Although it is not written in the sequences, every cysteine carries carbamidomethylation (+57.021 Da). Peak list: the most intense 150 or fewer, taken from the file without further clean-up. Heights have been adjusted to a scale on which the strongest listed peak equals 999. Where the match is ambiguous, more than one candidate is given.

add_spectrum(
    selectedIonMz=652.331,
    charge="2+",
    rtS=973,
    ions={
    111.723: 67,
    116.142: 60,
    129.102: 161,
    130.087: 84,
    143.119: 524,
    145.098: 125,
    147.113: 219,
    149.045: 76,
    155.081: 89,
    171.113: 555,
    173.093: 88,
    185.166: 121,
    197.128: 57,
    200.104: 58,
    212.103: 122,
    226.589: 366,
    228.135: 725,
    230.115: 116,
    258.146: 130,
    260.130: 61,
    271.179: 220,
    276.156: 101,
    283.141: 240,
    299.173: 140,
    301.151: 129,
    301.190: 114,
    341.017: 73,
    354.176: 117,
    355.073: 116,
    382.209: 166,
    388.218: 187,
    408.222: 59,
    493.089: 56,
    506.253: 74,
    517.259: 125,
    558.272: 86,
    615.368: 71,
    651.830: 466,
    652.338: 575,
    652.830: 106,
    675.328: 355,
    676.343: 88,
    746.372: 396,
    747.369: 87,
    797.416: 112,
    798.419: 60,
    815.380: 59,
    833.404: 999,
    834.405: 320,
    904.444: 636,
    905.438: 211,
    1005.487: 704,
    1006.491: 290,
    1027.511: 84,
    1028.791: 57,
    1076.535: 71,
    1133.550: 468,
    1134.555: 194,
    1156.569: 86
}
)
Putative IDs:
1. VAGATASASAESGPK, near certain
Mods: none
Chemical formula: C53H90N16O22
Calculated mass: 1302.6416 Da
Cleavages seen: 11 of 14
Precursor neutral mass: 1302.647 Da
Order not fixed by the main ion series: V1-A2, S9-A10, G13-P14
Fragment matches:
147.113 → y1
301.190 → y3
388.218 → y4
517.259 → y5
675.328 → y7
746.372 → y8
833.404 → y9
904.444 → y10
1005.487 → y11
1076.535 → y12
1133.550 → y13
171.113 → b2
228.135 → b3
299.173 → b4
129.102 → y1-H2O
130.087 → y1-NH3
815.380 → y9-H2O
558.272 → y13-H2O^2+
382.209 → b5-H2O
143.119 → a2
271.179 → a4
145.098 → internal AT-CO
155.081 → internal GP
173.093 → internal AT
200.104 → internal AGA
212.103 → internal GAT-H2O
230.115 → internal GAT
301.151 → internal AGAT
747.369 → y8 isotope
834.405 → y9 isotope
1006.491 → y11 isotope
1134.555 → y13 isotope

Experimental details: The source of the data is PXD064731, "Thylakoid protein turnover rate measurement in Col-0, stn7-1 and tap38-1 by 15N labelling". Species sampled: Arabidopsis thaliana. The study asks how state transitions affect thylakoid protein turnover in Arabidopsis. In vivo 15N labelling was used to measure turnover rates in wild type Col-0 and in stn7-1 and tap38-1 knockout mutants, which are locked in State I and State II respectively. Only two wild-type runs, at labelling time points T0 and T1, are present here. Experimental condition: strain: Col-0; genotype: wild type; treatment: 15N metabolic labelling. For digestion, trypsin was used. Instrument = Orbitrap Exploris 240; fragmentation = HCD.